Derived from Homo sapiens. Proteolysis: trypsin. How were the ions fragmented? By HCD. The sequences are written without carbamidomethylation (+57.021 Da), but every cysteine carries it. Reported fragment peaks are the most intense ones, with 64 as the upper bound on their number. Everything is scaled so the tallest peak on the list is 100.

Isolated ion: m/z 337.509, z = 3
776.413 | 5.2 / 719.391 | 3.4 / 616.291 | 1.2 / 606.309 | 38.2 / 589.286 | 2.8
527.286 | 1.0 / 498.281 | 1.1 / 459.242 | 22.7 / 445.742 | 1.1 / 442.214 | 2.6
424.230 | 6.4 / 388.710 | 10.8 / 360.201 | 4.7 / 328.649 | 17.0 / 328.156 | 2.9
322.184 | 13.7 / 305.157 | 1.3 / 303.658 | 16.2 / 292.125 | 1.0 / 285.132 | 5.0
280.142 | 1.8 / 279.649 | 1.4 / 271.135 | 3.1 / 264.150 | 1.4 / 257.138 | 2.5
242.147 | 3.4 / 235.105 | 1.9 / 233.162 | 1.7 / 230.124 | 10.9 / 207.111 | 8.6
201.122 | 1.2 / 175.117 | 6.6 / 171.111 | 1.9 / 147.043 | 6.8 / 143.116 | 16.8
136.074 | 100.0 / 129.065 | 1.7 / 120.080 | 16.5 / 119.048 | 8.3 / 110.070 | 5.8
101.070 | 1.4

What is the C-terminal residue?
That is arginine (R).

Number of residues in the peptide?
Length: 8 residues.

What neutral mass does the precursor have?
1009.505 Da, the result of (m/z minus 1.00728) times 3.

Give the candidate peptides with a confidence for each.
YAGIFHFR
How sure: firm

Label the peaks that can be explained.
136.07 -> Imm-Y; 606.31 -> y4; 459.24 -> y3; 143.12 -> int GI-CO; 120.08 -> Imm-F; 303.66 -> y4²⁺; 322.18 -> y2; 230.12 -> y3²⁺; 388.71 -> y6²⁺; 207.11 -> a2; 175.12 -> y1; 424.23 -> y7²⁺; 110.07 -> Imm-H; 776.41 -> y6; 285.13 -> int FH; 360.20 -> y5²⁺; 242.15 -> int AGI; 719.39 -> y5; 589.29 -> y4-NH3; 442.21 -> y3-NH3; 257.14 -> int FH-CO; 171.11 -> int GI; 235.11 -> b2; 129.07 -> int AG; 101.07 -> int AG-CO; 305.16 -> y2-NH3; 292.13 -> b3

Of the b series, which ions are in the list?
b2 and b3.

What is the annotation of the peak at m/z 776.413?
m/z 776.413 is labelled y6, which refers to the last 6 residues (GIFHFR), charge 1+.

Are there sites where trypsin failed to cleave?
None were missed.